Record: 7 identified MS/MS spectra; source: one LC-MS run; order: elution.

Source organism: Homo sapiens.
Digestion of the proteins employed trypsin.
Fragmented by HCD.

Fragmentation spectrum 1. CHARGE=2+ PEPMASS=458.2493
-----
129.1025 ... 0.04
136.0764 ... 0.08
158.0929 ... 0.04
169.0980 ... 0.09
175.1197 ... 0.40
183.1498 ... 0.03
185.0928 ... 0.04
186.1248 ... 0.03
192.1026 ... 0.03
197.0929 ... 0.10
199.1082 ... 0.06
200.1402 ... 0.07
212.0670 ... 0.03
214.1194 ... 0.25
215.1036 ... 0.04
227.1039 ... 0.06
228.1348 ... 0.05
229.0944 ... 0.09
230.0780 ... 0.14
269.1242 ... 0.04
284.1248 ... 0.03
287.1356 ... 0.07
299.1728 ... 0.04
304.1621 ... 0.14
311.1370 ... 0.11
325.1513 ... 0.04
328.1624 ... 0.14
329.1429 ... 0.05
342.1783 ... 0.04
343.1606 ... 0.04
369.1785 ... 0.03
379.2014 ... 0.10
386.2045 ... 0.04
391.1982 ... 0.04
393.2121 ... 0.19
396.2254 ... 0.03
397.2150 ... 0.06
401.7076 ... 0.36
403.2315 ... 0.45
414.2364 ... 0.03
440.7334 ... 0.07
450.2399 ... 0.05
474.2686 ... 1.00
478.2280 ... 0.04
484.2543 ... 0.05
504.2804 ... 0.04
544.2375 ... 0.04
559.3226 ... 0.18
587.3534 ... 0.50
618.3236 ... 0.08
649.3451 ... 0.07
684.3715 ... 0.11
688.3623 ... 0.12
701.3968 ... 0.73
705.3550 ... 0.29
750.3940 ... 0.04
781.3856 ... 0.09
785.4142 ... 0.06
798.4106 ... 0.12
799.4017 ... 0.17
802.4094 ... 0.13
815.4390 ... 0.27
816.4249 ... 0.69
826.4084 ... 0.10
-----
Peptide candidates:
- VN[+0.9840]NLAVER 90%
- VNNLAVER as its M+1 isotope 5%
The extra dalton could be deamidation or an isotope peak.
Fragment assignments under the best match: 158.09 [y1-NH3]; 175.12 [y1]; 197.09 [b2-H2O]; 200.14 [internal NL-CO]; 215.10 [b2]; 228.13 [internal NL]; 230.08 [internal N[+0.9840]N]; 287.14 [y2-NH3]; 299.17 [internal NLA]; 304.16 [y2]; 311.14 [b3-H2O]; 329.14 [b3]; 343.16 [internal N[+0.9840]NL]; 386.20 [y3-NH3]; 403.23 [y3]; 474.27 [y4]; 587.35 [y5]; 684.37 [y6-NH3]; 701.40 [y6]; 798.41 [y7-H2O]; 799.40 [y7-NH3]; 816.42 [y7]

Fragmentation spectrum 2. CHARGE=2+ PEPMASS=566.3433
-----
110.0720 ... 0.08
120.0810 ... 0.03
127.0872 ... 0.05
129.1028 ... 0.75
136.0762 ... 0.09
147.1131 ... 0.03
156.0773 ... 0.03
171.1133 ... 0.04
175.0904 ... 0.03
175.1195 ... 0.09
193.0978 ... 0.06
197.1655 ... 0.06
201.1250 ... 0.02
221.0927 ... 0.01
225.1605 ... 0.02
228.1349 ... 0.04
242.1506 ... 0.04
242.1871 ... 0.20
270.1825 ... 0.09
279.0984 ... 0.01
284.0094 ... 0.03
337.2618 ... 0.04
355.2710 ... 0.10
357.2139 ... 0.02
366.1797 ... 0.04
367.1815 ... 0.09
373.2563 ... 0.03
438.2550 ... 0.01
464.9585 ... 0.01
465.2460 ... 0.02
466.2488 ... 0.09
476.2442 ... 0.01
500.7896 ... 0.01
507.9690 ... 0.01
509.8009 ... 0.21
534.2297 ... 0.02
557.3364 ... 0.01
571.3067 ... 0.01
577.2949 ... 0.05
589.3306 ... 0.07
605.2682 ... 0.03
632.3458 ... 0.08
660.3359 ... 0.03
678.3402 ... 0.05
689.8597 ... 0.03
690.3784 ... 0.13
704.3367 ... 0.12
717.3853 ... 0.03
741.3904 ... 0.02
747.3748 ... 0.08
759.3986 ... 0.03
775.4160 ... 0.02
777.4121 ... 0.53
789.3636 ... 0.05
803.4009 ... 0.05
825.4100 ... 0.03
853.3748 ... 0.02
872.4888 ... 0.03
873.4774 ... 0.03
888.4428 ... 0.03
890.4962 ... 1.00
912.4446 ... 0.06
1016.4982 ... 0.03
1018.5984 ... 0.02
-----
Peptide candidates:
- LKLSTSEVVR 99%
Fragment assignments: 175.12 [y1]; 201.13 [internal LS]; 225.16 [b2-NH3]; 242.19 [b2]; 337.26 [b3-H2O]; 355.27 [b3]; 373.26 [y3]; 500.79 [y9-H2O²⁺]; 509.80 [y9²⁺]; 557.34 [prec-H2O²⁺]; 589.33 [y5]; 690.38 [y6]; 759.40 [y7-H2O]; 777.41 [y7]; 872.49 [y8-H2O]; 873.48 [y8-NH3]; 890.50 [y8]; 1018.60 [y9]

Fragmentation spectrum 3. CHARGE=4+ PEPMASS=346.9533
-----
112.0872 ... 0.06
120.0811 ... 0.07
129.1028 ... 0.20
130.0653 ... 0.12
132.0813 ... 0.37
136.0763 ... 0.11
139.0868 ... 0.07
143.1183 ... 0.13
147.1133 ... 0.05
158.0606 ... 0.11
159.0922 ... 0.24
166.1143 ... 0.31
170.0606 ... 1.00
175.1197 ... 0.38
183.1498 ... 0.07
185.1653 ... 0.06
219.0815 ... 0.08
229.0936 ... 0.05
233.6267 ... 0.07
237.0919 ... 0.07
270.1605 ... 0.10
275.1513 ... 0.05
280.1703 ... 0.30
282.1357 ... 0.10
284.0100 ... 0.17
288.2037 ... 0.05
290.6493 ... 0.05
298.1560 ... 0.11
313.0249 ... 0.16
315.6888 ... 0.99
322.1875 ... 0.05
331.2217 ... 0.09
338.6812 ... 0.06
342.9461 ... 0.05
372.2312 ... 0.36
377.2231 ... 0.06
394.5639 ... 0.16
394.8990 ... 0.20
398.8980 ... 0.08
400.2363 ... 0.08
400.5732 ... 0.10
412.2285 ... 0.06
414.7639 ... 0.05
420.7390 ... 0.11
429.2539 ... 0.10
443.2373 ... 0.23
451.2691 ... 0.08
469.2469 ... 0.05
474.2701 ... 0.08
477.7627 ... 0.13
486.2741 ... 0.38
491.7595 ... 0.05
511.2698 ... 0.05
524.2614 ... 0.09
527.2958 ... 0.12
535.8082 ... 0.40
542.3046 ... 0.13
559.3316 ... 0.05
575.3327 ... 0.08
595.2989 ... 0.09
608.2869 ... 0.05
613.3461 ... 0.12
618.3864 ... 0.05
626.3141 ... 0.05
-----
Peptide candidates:
- WKVNNLAVERR 99%
Fragment assignments: 112.09 [imm(R-NH3)]; 159.09 [imm(W)]; 166.11 [y2²⁺]; 175.12 [y1]; 229.09 [internal NN]; 280.17 [y4²⁺]; 298.16 [b2-NH3]; 315.69 [y5²⁺]; 331.22 [y2]; 372.23 [y6²⁺]; 400.24 [y10³⁺]; 400.57 [y10³⁺ isotope]; 420.74 [y7-NH3²⁺]; 429.25 [y7²⁺]; 443.24 [y3-NH3]; 477.76 [y8-NH3²⁺]; 486.27 [y8²⁺]; 511.27 [b4-NH3]; 527.30 [y9-NH3²⁺]; 535.81 [y9²⁺]; 542.30 [y4-NH3]; 559.33 [y4]; 613.35 [y5-NH3]

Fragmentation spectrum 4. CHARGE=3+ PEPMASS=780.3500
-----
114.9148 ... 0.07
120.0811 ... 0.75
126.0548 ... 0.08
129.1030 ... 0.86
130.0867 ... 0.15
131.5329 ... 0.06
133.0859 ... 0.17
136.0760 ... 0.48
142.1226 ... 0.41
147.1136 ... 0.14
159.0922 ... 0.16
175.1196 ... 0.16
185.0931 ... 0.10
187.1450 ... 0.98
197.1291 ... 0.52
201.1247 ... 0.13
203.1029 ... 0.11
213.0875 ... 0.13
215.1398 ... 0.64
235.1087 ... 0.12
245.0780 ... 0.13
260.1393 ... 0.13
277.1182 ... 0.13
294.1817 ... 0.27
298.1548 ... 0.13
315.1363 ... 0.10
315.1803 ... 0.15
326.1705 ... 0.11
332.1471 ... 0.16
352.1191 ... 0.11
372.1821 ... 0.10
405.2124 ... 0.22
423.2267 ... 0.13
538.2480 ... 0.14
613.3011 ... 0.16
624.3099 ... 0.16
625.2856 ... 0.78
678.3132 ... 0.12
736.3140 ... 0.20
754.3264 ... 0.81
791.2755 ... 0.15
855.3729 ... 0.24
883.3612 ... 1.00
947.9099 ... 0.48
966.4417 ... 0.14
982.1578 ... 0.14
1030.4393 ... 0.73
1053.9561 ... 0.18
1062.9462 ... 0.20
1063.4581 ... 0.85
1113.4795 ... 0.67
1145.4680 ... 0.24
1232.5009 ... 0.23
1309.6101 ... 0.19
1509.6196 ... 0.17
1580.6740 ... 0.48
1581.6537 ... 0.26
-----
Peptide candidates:
- ITETWKAYNSDFEESDEFK 90%
Fragment assignments: 120.08 [imm(F)]; 129.10 [y1-H2O]; 130.09 [y1-NH3]; 136.08 [imm(Y)]; 147.11 [y1]; 159.09 [imm(W)]; 187.15 [a2]; 197.13 [b2-H2O]; 215.14 [b2]; 235.11 [internal AY]; 245.08 [internal DE]; 277.12 [internal FE]; 294.18 [y2]; 315.18 [internal WK]; 326.17 [b3-H2O]; 332.15 [internal TET]; 405.21 [y3-H2O]; 423.23 [y3]; 538.25 [y4]; 613.30 [b5-H2O]; 625.29 [y5]; 736.31 [y6-H2O]; 754.33 [y6]; 883.36 [y7]; 947.91 [y15²⁺]; 1030.44 [y8]; 1053.96 [y17-H2O²⁺]; 1062.95 [y17²⁺]; 1113.48 [y18²⁺]; 1145.47 [y9]; 1232.50 [y10]; 1309.61 [b11]; 1509.62 [y12]

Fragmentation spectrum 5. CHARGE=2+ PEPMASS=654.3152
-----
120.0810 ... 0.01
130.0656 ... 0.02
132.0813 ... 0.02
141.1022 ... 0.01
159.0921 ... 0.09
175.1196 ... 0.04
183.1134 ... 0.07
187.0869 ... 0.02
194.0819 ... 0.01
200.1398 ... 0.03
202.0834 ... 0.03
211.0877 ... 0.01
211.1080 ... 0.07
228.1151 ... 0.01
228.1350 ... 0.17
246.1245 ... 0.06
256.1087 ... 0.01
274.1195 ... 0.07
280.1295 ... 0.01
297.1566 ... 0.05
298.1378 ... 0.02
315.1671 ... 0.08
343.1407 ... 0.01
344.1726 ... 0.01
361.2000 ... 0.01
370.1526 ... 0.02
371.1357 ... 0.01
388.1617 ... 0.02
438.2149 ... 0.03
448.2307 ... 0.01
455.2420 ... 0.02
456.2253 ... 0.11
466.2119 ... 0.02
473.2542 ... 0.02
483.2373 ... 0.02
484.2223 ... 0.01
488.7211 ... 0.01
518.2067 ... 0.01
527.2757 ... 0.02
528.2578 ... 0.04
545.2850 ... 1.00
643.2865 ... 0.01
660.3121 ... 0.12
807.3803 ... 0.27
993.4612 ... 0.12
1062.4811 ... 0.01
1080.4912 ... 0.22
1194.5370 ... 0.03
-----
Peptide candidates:
- LNSWFDPSWR 99%
Fragment assignments: 120.08 [imm(F)]; 159.09 [imm(W)]; 175.12 [y1]; 200.14 [a2]; 202.08 [internal NS]; 211.11 [b2-NH3]; 228.14 [b2]; 246.12 [internal SW-CO]; 256.11 [internal SW-H2O]; 274.12 [internal SW]; 297.16 [b3-H2O]; 298.14 [b3-NH3]; 315.17 [b3]; 344.17 [y2-NH3]; 361.20 [y2]; 370.15 [internal NSW-H2O]; 388.16 [internal NSW]; 448.23 [y3]; 483.24 [b4-H2O]; 484.22 [b4-NH3]; 488.72 [y7-NH3²⁺]; 527.28 [y4-H2O]; 528.26 [y4-NH3]; 545.29 [y4]; 643.29 [y5-NH3]; 660.31 [y5]; 807.38 [y6]; 993.46 [y7]; 1062.48 [y8-H2O]; 1080.49 [y8]; 1194.54 [y9]

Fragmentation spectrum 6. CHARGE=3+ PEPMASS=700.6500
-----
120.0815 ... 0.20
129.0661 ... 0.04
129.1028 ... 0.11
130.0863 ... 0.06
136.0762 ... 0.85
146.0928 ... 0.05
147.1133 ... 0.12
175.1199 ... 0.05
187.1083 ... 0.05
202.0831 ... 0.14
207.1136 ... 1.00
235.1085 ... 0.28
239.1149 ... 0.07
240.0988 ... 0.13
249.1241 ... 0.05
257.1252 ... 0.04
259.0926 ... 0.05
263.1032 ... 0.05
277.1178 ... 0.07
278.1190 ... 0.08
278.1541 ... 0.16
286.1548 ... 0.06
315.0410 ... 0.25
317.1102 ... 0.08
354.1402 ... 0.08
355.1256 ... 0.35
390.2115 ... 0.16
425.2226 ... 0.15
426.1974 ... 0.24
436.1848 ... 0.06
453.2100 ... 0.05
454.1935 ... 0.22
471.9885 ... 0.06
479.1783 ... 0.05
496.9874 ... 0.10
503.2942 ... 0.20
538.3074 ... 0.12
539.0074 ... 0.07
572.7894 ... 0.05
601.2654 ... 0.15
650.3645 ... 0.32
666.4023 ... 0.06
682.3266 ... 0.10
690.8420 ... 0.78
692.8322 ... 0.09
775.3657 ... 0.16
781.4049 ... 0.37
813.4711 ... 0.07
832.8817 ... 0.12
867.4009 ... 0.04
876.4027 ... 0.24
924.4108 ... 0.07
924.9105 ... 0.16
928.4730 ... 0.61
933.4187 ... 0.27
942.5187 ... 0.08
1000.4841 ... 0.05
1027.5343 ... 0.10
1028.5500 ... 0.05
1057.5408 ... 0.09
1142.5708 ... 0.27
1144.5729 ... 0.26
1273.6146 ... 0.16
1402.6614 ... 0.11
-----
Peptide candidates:
- AYNSDFEESDEFKLFMK 99%
Fragment assignments: 120.08 [imm(F)]; 129.10 [y1-H2O]; 130.09 [y1-NH3]; 136.08 [imm(Y)]; 147.11 [y1]; 202.08 [internal NS]; 207.11 [a2]; 235.11 [b2]; 249.12 [internal FE-CO]; 259.09 [internal EE]; 263.10 [internal DF]; 277.12 [internal FE]; 278.15 [y2]; 317.11 [internal NSD]; 425.22 [y3]; 436.18 [b4]; 479.18 [internal SDFE]; 538.31 [y4]; 572.79 [y9²⁺]; 666.40 [y5]; 692.83 [y11-H2O²⁺]; 775.37 [y12²⁺]; 813.47 [y6]; 832.88 [y13²⁺]; 876.40 [y14²⁺]; 924.41 [y15-H2O²⁺]; 924.91 [y15-NH3²⁺]; 933.42 [y15²⁺]; 942.52 [y7]; 1057.54 [y8]; 1144.57 [y9]; 1273.61 [y10]; 1402.66 [y11]

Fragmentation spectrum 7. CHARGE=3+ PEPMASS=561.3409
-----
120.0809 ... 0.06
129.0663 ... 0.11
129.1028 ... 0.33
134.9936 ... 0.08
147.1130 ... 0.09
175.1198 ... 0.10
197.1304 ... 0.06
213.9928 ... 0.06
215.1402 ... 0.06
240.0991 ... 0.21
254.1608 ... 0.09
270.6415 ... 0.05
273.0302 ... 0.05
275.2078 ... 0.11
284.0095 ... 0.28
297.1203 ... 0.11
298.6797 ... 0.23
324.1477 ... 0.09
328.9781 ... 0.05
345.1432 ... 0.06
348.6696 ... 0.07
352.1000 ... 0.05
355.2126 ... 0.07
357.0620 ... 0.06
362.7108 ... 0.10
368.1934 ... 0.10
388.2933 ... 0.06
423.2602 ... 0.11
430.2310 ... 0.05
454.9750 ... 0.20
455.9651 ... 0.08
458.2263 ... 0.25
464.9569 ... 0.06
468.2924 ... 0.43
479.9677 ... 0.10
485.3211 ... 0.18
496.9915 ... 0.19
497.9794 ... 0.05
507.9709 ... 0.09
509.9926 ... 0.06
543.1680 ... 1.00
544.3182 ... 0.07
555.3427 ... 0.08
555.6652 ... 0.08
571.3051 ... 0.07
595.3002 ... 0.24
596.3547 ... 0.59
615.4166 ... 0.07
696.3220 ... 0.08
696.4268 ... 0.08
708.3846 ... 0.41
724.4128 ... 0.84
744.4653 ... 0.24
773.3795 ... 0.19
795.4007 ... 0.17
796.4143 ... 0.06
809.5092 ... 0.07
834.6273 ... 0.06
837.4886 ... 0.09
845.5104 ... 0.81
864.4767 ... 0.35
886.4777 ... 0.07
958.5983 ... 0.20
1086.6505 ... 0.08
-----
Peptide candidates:
- RPTLQQITENLIKK 99%
Fragment assignments: 129.10 [y1-H2O]; 147.11 [y1]; 197.13 [internal TL-H2O]; 215.14 [internal TL]; 254.16 [b2]; 275.21 [y2]; 298.68 [b5²⁺]; 345.14 [internal TEN]; 355.21 [b3]; 362.71 [b6²⁺]; 388.29 [y3]; 423.26 [y7²⁺]; 458.23 [internal ITEN]; 468.29 [b4]; 555.34 [prec-H2O³⁺]; 555.67 [prec-NH3³⁺]; 596.35 [b5]; 615.42 [y5]; 724.41 [b6]; 744.47 [y6]; 837.49 [b7]; 845.51 [y7]; 958.60 [y8]; 1086.65 [y9]